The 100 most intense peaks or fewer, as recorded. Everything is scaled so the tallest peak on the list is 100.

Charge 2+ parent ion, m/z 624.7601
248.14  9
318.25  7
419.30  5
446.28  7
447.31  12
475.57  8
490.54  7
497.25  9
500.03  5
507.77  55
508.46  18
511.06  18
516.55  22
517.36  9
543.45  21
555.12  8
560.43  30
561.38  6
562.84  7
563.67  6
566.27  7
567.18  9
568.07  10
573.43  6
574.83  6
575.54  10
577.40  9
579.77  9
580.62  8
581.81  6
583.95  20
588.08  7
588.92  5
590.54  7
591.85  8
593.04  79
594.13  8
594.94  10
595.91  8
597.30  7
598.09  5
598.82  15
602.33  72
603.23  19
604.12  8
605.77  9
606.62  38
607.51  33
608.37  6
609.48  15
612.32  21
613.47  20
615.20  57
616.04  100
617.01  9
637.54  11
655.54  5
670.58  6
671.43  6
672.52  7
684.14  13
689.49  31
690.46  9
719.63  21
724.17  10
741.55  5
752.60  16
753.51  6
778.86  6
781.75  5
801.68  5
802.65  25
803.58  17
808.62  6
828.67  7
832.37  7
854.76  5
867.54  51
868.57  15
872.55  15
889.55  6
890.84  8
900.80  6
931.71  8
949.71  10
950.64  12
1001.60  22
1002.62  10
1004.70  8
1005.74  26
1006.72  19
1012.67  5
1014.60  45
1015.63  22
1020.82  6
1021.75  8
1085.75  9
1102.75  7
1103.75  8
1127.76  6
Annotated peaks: y2+ at 248.14 | y4+ at 490.54 | y5+ at 637.54 | y6+ at 752.60 | y7+ at 867.54 | y8+ at 1014.60 | y8++ at 507.77 | y9+ at 1085.75 | y9++ at 543.45 | b4+ at 497.25 | b5+ at 612.32 | b7+ at 872.55 | b8+ at 1001.60 | b9+ at 1102.75 | p-H2O++ at 616.04 | y6+ M+1 at 753.51 | y7+ M+1 at 868.57 | b8+ M+1 at 1002.62 | y8+ M+1 at 1015.63
Top candidate: YAM(+15.99)DDM(+15.99)LETK
Confidence: almost certain
Molecular formula: C51H81N11O21S2
Precursor mass error: +0.5 ppm
Intensity explained: 30%
Bonds covered: 9 of 9
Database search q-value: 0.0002
Order taken from the database: none

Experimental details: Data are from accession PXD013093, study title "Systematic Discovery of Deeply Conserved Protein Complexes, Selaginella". Sample source (organism): Selaginella moellendorffii. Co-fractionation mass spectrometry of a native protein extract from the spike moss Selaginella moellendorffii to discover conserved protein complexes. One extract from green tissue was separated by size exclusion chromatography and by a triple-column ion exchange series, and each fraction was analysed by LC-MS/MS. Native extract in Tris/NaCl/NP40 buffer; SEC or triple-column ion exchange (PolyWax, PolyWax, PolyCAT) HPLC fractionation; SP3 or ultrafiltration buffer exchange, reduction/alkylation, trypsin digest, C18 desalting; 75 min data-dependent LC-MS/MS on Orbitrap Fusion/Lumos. Conditions of this sample: run type: fraction series; material: green tissue; extract: native protein extract, size exclusion chromatography; fraction: SEC fraction 23. Digestion: trypsin. Instrument of acquisition: Orbitrap Fusion Lumos. Low-resolution MS/MS; allow 0.5 m/z on fragment masses.